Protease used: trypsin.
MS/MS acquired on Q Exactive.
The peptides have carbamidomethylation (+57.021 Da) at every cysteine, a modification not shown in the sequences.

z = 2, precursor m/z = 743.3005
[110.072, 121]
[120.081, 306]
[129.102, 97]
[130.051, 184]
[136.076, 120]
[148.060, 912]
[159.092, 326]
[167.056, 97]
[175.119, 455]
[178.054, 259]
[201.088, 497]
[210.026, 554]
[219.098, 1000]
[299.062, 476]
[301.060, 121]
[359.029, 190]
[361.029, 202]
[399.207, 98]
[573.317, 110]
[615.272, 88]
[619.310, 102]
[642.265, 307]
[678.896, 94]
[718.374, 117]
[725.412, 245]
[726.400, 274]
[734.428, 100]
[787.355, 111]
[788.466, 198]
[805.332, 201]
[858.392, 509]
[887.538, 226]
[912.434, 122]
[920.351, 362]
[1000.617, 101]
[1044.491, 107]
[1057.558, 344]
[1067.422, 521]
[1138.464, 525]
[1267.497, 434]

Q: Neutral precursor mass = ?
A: 1484.586 Da. Working: subtract the proton mass 1.00728 from the m/z, then multiply by 2.

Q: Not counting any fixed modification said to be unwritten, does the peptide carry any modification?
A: None to report.

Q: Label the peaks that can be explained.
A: 148.060 y1; 219.098 y2; 642.265 b5; 805.332 b6; 920.351 b7; 1067.422 b8; 1138.464 b9; 1267.497 b10; 130.051 y1-18; 201.088 y2-18; 110.072 H immonium; 120.081 F immonium; 136.076 Y immonium

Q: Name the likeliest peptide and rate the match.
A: DNQFHYDFAEAE
Confidence: 99%

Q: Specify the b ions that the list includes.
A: b5, b6, b7, b8, b9 and b10.

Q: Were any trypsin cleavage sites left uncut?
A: None.